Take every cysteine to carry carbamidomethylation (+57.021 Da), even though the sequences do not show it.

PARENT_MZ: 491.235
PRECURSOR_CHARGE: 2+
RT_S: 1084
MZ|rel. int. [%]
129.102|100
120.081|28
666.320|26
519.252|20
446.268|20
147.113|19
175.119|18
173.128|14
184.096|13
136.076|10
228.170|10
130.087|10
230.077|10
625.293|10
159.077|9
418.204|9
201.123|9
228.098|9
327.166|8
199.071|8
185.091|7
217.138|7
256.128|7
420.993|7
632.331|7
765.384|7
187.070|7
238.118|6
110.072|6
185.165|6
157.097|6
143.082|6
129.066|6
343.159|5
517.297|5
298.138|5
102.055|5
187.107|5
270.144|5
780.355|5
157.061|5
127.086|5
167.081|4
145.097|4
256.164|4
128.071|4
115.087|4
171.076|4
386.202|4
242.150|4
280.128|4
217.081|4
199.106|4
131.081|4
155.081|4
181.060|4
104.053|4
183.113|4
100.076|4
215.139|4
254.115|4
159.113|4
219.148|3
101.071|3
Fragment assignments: [(175.119, "y1"), (418.204, "y3"), (519.252, "y4"), (666.320, "y5"), (765.384, "y6"), (217.081, "b2"), (199.071, "b2-H2O"), (298.138, "b3-H2O"), (102.055, "a1"), (120.081, "immonium F")]
ID: ESVFTNER
Confidence in the match: secure
Other candidates: none found
PTMs: none
Elemental formula: C41H64N12O16
Calculated monoisotopic mass: 980.4563 Da
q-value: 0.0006
Protein match: 18S rRNA (guanine-N(7))-methyltransferase (BUD23, O43709)
Observed mass: 980.455 Da
Order not shown by the fragments: E1-S2, N6-E7

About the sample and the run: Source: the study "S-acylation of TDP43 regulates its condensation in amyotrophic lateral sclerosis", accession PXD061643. Sampled organism(s): Homo sapiens. The protease here was trypsin. Peptides were fragmented with HCD and the spectra were recorded on Q Exactive.